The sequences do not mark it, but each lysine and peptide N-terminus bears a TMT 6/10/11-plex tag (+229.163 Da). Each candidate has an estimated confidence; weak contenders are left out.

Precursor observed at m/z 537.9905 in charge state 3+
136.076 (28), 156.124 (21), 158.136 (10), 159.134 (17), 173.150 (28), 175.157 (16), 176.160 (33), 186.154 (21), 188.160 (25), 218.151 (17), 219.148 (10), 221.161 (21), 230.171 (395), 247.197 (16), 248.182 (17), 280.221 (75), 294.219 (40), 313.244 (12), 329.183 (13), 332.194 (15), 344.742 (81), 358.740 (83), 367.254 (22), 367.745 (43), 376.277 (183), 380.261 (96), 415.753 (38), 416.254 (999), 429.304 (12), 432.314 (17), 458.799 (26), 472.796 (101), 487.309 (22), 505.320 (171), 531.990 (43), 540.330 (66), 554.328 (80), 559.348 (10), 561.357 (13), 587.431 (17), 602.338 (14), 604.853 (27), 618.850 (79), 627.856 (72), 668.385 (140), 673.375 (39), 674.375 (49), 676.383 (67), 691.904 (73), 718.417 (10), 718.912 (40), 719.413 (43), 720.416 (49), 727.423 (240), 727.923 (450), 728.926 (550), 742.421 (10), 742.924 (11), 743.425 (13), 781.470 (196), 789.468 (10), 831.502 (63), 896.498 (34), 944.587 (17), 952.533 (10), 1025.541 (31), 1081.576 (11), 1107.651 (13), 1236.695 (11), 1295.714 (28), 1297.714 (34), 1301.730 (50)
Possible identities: {"KEDLYEK": 0.99}
PTMs: only the fixed ones | Chemical formula: C65[13C]12H125N12[15N]3O21 | Monoisotopic mass: 1610.9488 Da | Intensity explained: 50% | Cleavages seen: 6 of 6 | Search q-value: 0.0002 | Protein's organism: Drosophila melanogaster | Neutral mass: 1610.950 Da | Stretches of unproven order: none
Peak labels:
m/z 416.25: b_3++
m/z 230.17: tag ion
m/z 781.47: y_4
m/z 376.28: y_1
m/z 505.32: y_2
m/z 668.39: y_3
m/z 472.80: b_4++
m/z 358.74: b_2++
m/z 554.33: b_5++
m/z 618.85: b_6++
m/z 831.50: b_3
m/z 531.99: parent-H2O+++
m/z 294.22: b_1++
m/z 896.50: y_5
m/z 1025.54: y_6
m/z 136.08: imm. Y
m/z 487.31: y_2-H2O
m/z 944.59: b_4
m/z 587.43: b_1
m/z 1107.65: b_5
m/z 1236.70: b_6

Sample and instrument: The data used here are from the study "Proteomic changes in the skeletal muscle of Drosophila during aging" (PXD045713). Sampled organism(s): Drosophila melanogaster. Recorded for this sample: run type: fraction series; strain: w1118; material: thorax (skeletal muscle), male; mixed conditions: age 1 week and 8 weeks; fraction: 15. The peptides result from digestion with trypsin. Fragmentation: HCD; instrument: Orbitrap Fusion.